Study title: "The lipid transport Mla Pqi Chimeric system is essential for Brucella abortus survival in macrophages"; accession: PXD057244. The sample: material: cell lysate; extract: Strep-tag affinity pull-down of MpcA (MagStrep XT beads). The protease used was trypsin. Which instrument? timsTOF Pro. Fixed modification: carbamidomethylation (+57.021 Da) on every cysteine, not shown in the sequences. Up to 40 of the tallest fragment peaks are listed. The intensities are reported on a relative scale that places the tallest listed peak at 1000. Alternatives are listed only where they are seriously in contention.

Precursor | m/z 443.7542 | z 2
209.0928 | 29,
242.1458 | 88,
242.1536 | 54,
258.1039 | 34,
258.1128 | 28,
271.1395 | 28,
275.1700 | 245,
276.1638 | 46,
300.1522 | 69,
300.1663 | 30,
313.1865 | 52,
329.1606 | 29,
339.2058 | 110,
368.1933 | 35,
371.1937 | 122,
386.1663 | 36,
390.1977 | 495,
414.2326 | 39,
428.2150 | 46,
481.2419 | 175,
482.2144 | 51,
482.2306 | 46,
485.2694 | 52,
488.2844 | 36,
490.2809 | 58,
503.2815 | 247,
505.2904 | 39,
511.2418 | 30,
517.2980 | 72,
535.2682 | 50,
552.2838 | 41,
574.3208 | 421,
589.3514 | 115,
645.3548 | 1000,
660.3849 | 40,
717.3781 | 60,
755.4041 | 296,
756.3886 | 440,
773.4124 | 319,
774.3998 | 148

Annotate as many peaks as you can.
y(3) at 275.1700, y(4) at 390.1977, y(5) at 503.2815, y(6) at 574.3208, y(7) at 645.3548, y(8) at 773.4124, b(3) at 313.1865, y(5)-18 at 485.2694, y(8)-18 at 755.4041, y(8)-17 at 756.3886, internal QAA at 271.1395, internal AID at 300.1522, internal AAID at 371.1937

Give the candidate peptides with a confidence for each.
IQAAIDAGK
Reliability: confident, 99%

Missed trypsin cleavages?
None were missed.

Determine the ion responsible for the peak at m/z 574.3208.
The peak at m/z 574.3208 comes from y(6), that is, the last 6 residues (AIDAGK), charge 1+.

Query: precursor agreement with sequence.
A theoretical m/z of 443.7533 puts the error at +2.1 ppm.